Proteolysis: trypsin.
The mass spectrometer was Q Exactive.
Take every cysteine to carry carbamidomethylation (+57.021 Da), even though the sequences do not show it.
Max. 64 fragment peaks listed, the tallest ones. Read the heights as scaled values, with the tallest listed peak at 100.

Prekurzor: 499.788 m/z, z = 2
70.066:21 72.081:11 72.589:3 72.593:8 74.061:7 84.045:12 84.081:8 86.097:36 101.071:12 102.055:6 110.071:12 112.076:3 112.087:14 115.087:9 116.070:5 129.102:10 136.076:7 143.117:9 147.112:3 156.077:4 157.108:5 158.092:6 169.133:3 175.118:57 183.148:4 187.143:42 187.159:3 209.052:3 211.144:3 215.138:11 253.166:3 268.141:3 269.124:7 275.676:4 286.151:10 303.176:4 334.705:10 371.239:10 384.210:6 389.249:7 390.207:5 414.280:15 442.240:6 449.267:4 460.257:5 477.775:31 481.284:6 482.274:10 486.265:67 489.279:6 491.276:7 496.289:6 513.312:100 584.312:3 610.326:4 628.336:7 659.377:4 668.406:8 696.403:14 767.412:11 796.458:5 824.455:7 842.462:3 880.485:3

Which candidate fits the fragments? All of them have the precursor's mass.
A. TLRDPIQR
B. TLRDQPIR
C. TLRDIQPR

Result: A, TLRDPIQR.

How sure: 99%
Peak assignments:
P immonium: 70.066
a1: 74.061
Q-NH3 immonium: 84.045
L/I immonium: 86.097
Q immonium: 101.071
R-NH3 immonium: 112.087
y1-H2O: 157.108
y1-NH3: 158.092
y1: 175.118
int PI-CO: 183.148
a2: 187.143
int PI: 211.144
b2: 215.138
y2-NH3: 286.151
y2: 303.176
b3: 371.239
y6-NH3²⁺: 384.210
y7²⁺: 449.267
b4: 486.265
precursor-NH3²⁺: 491.276
y4-NH3: 496.289
y4: 513.312
y5-H2O: 610.326
y5: 628.336
a6: 668.406
b6: 696.403
y6-NH3: 767.412
b7: 824.455